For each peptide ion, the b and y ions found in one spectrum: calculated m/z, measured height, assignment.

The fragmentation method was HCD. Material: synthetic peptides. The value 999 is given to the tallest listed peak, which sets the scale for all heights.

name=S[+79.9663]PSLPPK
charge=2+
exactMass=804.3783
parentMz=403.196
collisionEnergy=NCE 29
m/z (Th)|intensity|Ion
147.11|270|y1
244.17|300|y2
265.06|30|b2
319.70|110|y6²⁺
341.22|999|y3
454.30|120|y4
541.33|80|y5
638.39|90|y6
$$$$

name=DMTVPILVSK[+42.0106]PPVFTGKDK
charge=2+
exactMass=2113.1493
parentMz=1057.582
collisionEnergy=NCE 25
m/z (Th)|intensity|Ion
247.07|40|b2
348.12|150|b3
447.19|70|b4
447.26|20|y4
548.30|20|y5
657.33|30|b6
695.37|60|y6
729.42|30|y13²⁺
770.41|40|b7
834.49|999|y15²⁺
869.48|70|b8
884.02|50|y16²⁺
891.49|10|y8
934.55|30|y17²⁺
956.51|10|b9
988.55|579|y9
1000.07|40|y18²⁺
1126.62|30|b10
1158.65|90|y10
1245.68|300|y11
1344.75|170|y12
1457.84|100|y13
1570.92|30|y14
1667.97|360|y15
$$$$

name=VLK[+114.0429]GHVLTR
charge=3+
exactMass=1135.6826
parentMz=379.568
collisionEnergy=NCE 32
m/z (Th)|intensity|Ion
175.12|180|y1
213.16|70|b2
276.17|180|y2
313.19|260|y5²⁺
341.70|160|y6²⁺
389.25|539|y3
455.30|10|b3
462.77|480|y7²⁺
481.79|10|b8²⁺
488.32|500|y4
512.32|10|b4
519.31|170|y8²⁺
625.38|260|y5
649.38|50|b5
682.40|999|y6
924.54|60|y7
$$$$

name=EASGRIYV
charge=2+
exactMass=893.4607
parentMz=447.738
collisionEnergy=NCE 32
m/z (Th)|intensity|Ion
118.09|290|y1
201.09|70|b2
281.15|170|y2
347.70|20|y6²⁺
501.24|70|b5
607.36|280|y5
614.33|40|b6
694.39|999|y6
765.43|140|y7
777.39|40|b7
$$$$

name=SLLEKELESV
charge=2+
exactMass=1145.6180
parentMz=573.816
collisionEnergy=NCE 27
m/z (Th)|intensity|Ion
118.09|280|y1
201.12|879|b2
205.12|979|y2
314.21|190|b3
334.16|70|y3
443.25|100|b4
447.24|20|y4
471.76|50|b8²⁺
473.76|270|y8²⁺
515.28|50|b9²⁺
530.30|20|y9²⁺
571.34|40|b5
576.29|20|y5
700.39|120|b6
704.38|250|y6
813.47|210|b7
833.43|490|y7
942.51|589|b8
946.51|999|y8
1029.55|190|b9
$$$$